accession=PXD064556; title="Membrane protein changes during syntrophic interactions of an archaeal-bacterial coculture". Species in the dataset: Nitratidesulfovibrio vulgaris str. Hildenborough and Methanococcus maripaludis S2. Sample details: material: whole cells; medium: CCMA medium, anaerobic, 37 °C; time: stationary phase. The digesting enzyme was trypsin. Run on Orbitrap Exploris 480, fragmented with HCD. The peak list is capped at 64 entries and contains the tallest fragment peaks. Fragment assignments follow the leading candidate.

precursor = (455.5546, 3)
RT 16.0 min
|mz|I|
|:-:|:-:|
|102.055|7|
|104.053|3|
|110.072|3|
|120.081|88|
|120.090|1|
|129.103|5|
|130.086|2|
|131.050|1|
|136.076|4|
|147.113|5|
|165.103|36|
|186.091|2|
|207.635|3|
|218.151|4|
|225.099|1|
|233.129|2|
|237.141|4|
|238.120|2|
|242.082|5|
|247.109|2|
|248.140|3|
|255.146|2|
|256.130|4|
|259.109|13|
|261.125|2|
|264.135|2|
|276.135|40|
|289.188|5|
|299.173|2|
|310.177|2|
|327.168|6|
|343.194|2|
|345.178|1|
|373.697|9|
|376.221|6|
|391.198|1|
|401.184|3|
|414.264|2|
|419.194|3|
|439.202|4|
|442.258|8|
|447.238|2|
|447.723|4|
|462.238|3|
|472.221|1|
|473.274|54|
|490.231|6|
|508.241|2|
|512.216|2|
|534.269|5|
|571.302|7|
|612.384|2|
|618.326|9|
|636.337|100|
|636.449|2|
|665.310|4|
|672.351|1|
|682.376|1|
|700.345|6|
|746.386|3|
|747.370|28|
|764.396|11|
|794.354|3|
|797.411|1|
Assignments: b_3 at 442.258, b_4 at 571.302, immonium E at 102.055, b_5 at 700.345, y_4 at 534.269, y_1-H2O at 129.103, y_1 at 147.113, immonium Y at 136.076, y_5 at 665.310, immonium M at 104.053, immonium H at 110.072, y_6 at 794.354, a_3 at 414.264, y_1-NH3 at 130.086, y_2 at 310.177, y_3 at 447.238, a_5 at 672.351
First choice: RWVEEMSHYK
Confidence in the match: 0.90
Formula: C61H89N17O17S | Theoretical neutral mass: 1363.6343 Da | Share of listed intensity explained: 12% | Cleavages seen: 7 of 9 | Precursor neutral mass: 1363.642 Da | Residues whose order the peaks leave open: R1-V3
Further peaks fit a co-eluting peptide: FQYPSAAK, 2+, precursor 456.24. Ions: y_2 at 218.151, b_2 at 276.135, y_3 at 289.188, y_4 at 376.221, b_3 at 439.202, y_5 at 473.274, y_6 at 636.337, y_7 at 764.396